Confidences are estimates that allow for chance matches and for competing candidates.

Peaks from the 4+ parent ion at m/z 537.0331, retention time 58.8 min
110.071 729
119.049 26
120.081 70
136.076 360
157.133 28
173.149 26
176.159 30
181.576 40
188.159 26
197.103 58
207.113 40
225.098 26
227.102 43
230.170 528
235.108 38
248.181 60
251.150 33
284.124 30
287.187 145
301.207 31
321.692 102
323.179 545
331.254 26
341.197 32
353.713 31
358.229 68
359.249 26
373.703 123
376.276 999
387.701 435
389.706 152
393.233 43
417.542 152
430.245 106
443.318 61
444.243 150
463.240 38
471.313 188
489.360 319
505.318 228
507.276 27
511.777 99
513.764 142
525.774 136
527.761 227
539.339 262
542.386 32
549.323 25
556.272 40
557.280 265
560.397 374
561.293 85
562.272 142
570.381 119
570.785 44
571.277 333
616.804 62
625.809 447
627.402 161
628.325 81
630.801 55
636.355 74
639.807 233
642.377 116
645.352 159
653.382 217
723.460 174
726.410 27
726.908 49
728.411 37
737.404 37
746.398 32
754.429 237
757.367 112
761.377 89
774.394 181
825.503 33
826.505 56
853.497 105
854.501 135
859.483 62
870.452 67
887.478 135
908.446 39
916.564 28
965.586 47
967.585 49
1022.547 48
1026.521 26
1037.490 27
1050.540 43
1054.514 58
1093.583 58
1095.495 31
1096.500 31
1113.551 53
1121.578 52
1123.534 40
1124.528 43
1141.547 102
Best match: [+229.1629]-YNRDFESHITNYK[+229.1629] 99%
Formula: C91[13C]8H147N23[15N]2O28
Calculated mass: 2144.1056 Da
Precursor error: -1.1 ppm
Bond coverage: 11 of 12
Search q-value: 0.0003
Annotated peaks: H immonium 110.071, F immonium 120.081, Y immonium 136.076, tag ion 230.170, y1-NH3 359.249, y1 376.276, b4²⁺ 389.706, b1 393.233, b5²⁺ 463.240, b2 507.276, b6²⁺ 527.761, y2 539.339, b7-H2O²⁺ 562.272, b7²⁺ 571.277, b8-H2O²⁺ 630.801, y3-NH3 636.355, b8²⁺ 639.807, y3 653.382, y4-NH3 737.404, y4 754.429, b4-NH3 761.377, b5-NH3 908.446, a6 1026.521, b6-NH3 1037.490, b6 1054.514, a7 1113.551, b7-H2O 1123.534, b7-NH3 1124.528, b7 1141.547
Likely also present: [+229.1629]-AGLVGPELHEK[+229.1629] [z=3] - b2 358.229, b3 471.313, y2 505.318, b4 570.381, b5 627.402, y3 642.377, b7 853.497

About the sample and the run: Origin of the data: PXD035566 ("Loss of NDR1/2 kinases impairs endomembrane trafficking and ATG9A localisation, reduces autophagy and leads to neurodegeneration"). The specimen is from Mus musculus. For digestion, trypsin was used. Run on Orbitrap Eclipse, fragmented with HCD.